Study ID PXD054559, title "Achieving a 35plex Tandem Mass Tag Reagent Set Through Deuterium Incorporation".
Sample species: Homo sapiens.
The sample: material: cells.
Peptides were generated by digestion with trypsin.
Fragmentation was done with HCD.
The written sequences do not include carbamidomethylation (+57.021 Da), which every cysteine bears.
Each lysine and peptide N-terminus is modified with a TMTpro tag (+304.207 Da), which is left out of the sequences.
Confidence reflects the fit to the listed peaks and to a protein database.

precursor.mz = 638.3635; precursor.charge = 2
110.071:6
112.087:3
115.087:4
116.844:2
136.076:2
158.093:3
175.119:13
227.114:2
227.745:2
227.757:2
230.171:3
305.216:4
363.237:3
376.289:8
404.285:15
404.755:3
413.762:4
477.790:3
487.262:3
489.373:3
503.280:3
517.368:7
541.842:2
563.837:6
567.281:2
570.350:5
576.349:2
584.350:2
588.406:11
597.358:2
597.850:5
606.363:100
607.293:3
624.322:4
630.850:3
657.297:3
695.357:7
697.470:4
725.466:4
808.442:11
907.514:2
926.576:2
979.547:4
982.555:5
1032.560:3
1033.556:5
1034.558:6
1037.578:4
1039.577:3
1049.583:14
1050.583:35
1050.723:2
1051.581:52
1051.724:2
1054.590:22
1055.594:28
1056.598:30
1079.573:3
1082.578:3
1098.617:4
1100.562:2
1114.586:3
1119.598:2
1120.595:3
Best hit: VIAHTQM(+15.99)R (0.99)
PTMs: oxidation on M7
Elemental formula: C48[13C]7H95N15[15N]2O15S
Intensity explained: 42%
Source protein: Large ribosomal subunit protein uL3 (RPL3, P39023)
Protein's organism: Homo sapiens
Neutral mass: 1274.712 Da
Order not fixed by the main ion series: none
Fragment assignments:
  606.363 precursor-64^2+
  404.285 b1
  175.119 y1
  588.406 b3
  808.442 y7-64
  376.289 a1
  517.368 b2
  695.357 y6-64
  110.071 immonium H
  413.762 b5^2+
  725.466 b4
  697.470 a4
  624.322 y5-64
  305.216 cleaved tag
  487.262 y4-64
  477.790 b6^2+
  363.237 b4^2+
  404.755 b5-18^2+
  489.373 a2
  158.093 y1-17
  112.087 immonium R-17